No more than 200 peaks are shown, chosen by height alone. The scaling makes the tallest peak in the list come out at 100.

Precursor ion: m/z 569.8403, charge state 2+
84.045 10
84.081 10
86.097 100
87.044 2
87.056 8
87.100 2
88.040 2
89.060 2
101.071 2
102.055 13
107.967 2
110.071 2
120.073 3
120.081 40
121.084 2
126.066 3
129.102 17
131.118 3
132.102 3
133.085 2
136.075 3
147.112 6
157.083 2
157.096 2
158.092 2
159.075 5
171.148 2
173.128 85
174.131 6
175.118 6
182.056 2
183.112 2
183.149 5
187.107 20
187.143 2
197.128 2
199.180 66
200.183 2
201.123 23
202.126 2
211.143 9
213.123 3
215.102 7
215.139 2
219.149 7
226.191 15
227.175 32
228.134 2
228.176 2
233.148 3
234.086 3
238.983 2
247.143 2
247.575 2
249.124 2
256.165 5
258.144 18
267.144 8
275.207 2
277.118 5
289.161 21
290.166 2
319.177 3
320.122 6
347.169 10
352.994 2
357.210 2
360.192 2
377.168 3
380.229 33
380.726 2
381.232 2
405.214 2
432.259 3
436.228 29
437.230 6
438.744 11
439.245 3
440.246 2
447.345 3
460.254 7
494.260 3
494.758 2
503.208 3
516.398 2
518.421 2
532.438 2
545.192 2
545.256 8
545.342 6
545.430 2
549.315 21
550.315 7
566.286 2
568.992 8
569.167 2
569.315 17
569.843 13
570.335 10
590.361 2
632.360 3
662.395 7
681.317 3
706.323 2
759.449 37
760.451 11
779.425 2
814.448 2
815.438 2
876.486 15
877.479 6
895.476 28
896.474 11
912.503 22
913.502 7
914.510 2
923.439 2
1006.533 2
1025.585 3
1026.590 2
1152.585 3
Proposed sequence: LLH[Oxidation]PILFGGR (confidence 0.90)
Mods: oxidation on H3 | Precursor error: +0.2 ppm | Explained intensity: 52% | Observed mass: 1137.666 Da | Order taken from the database: none
Interpreted peaks:
m/z 86.097: immonium L/I
m/z 199.180: a2
m/z 120.081: immonium F
m/z 759.449: y7
m/z 380.229: b3
m/z 227.175: b2
m/z 436.228: y4
m/z 895.476: y8-NH3
m/z 912.503: y8
m/z 289.161: y3
m/z 549.315: y5
m/z 569.843: precursor(2+)
m/z 760.451: y7 M+1
m/z 896.474: y8-NH3 M+1
m/z 211.143: internal PI
m/z 267.144: internal LH[Oxidation]
m/z 550.315: y5 M+1
m/z 913.502: y8 M+1
m/z 662.395: y6
m/z 437.230: y4 M+1
m/z 175.118: y1
m/z 183.149: internal PI-CO
m/z 1025.585: y9
m/z 381.232: b3 M+1
m/z 1026.590: y9 M+1
m/z 290.166: y3 M+1
m/z 200.183: a2 M+1
m/z 110.071: immonium H
m/z 87.100: immonium L/I M+1
m/z 590.361: b5
m/z 914.510: y8 M+2
m/z 121.084: immonium F M+1
m/z 228.176: b2 M+1
m/z 158.092: y1-NH3

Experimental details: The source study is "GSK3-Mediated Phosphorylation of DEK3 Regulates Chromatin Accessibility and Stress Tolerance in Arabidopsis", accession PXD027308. The sample analysed here came from Arabidopsis thaliana. Sample conditions: material: seedling nuclei; time: 10 days old; genotype: DEK3 T313D-GFP (phospho-mimic); treatment: GFP immunoprecipitation; extract: anti-GFP pull-down of cross-linked nuclear extract. The protease used was trypsin. The spectra come from Q Exactive, and fragmentation was by HCD.